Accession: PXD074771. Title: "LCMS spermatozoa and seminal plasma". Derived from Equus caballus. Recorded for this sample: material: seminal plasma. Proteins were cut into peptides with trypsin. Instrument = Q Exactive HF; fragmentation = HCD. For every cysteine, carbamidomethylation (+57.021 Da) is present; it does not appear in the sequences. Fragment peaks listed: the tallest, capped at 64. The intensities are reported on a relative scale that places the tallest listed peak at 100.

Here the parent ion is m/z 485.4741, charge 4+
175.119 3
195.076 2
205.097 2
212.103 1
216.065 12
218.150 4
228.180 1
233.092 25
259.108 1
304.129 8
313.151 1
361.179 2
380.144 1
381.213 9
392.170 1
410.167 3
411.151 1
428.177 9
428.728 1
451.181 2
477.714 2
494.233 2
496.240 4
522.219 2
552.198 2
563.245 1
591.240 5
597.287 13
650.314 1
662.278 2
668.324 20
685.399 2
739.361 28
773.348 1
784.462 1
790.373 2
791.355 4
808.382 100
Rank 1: ISAHHVPNMVATECGCR, probability 90%
Formula: C78H127N27O25S3
Calculated monoisotopic mass: 1937.8659 Da
Matched intensity: 2%
Backbone bonds with an ion: 4 of 16
Neutral mass: 1937.867 Da
Order taken from the database: I1-N8, M9-E13, G15-C16
Ion assignments:
175.119 3 y1
195.076 2 none
205.097 2 none
212.103 1 none
216.065 12 none
218.150 4 none
228.180 1 none
233.092 25 none
259.108 1 none
304.129 8 none
313.151 1 none
361.179 2 none
380.144 1 none
381.213 9 none
392.170 1 y3
410.167 3 none
411.151 1 none
428.177 9 none
428.728 1 b8++
451.181 2 none
477.714 2 none
494.233 2 none
496.240 4 none
522.219 2 none
552.198 2 y4
563.245 1 none
591.240 5 none
597.287 13 none
650.314 1 none
662.278 2 none
668.324 20 none
685.399 2 none
739.361 28 none
773.348 1 none
784.462 1 none
790.373 2 none
791.355 4 none
808.382 100 none